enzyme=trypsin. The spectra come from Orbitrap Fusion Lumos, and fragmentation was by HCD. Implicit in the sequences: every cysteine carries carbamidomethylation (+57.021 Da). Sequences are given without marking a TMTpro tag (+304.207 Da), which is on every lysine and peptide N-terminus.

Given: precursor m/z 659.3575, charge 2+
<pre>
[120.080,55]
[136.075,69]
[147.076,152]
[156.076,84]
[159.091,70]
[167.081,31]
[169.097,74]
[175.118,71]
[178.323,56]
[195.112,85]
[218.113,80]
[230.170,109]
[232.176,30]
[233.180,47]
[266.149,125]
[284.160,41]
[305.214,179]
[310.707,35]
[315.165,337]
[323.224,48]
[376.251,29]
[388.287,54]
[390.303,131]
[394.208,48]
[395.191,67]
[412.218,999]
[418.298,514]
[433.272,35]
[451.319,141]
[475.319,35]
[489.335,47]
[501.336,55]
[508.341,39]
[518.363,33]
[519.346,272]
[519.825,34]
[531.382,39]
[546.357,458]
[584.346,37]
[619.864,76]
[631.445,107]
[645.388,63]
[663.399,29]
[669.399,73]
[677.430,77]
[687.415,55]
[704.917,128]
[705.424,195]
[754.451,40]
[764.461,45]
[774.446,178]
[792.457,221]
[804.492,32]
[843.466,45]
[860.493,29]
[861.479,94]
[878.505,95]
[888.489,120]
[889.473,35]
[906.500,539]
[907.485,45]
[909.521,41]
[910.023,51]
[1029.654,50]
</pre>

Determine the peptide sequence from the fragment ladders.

Precursor record: m/z 659.3575 | charge 2+ | neutral mass 1316.700 Da.

The y ladder begins at 19.018 (water plus a proton) and is read from the C-terminus:
y1 147.076: +128.058 = Q
y2 218.113: +71.037 = A
y3 315.165: +97.052 = P
y4 412.218: +97.053 = P
Beyond the last y ion, up to the whole peptide (MH+): 905.49 = an open gap

b series, N-terminal residue first, counted from a proton (1.007):
b1 418.298: +417.291 = L/I with the terminal +304.21
b2 519.346: +101.048 = T
b3 705.424: +186.078 = W
b4 792.457: +87.033 = S
b5 906.500: +114.043 = N

The matching sequence is ITWSNPPAQ, which has a calculated mass of 1316.705 Da. The ladders do not distinguish L from I.

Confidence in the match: high
Fragment assignments: 412.22 -> y4 | 906.50 -> b5 | 418.30 -> b1 | 315.17 -> y3 | 519.35 -> b2 | 792.46 -> b4 | 705.42 -> b3 | 305.21 -> intact tag | 774.45 -> b4-H2O | 147.08 -> y1 | 390.30 -> a1 | 266.15 -> internal PPA | 888.49 -> b5-H2O | 878.51 -> a5 | 195.11 -> internal PP | 218.11 -> y2 | 677.43 -> a3 | 169.10 -> internal PA | 159.09 -> imm(W) | 395.19 -> y4-NH3 | 501.34 -> b2-H2O | 687.42 -> b3-H2O | 394.21 -> y4-H2O | 764.46 -> a4 | 889.47 -> b5-NH3